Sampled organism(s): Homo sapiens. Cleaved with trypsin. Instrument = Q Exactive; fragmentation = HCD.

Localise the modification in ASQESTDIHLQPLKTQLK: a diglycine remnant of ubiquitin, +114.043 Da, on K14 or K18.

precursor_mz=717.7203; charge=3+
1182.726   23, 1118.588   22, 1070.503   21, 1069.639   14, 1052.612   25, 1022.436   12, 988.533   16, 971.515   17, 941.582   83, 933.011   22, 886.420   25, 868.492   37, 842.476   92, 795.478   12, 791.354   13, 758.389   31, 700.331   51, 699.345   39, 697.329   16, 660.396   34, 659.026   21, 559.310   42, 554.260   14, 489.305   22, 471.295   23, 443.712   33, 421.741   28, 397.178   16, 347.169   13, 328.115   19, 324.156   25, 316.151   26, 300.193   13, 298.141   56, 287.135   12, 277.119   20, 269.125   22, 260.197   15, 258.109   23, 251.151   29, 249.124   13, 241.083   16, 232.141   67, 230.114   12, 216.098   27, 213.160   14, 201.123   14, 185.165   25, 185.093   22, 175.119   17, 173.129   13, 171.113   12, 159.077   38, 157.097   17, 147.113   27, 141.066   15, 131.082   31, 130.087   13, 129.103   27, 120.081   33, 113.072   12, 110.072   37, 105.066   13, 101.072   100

y1 at 147.113, y2 at 260.197 and y4 at 489.305 can be explained by K14 but not by K18. The modification is assigned to K14: ASQESTDIHLQPLK(+114.04)TQLK.

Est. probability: 99%
Fragment annotation:
101.072 imm. Q
941.582 y7
159.077 b2
110.072 imm. H
868.492 y14++
660.396 y10++
131.082 a2
147.113 y1
129.103 y1-H2O
1052.612 y8-NH3
471.295 y7++
1182.726 y9
933.011 y15++
269.125 b3-H2O
489.305 y4
988.533 y16-NH3++
141.066 b2-H2O
260.197 y2
1069.639 y8
130.087 y1-NH3
795.478 PLK(+114.04)TQL internal
287.135 b3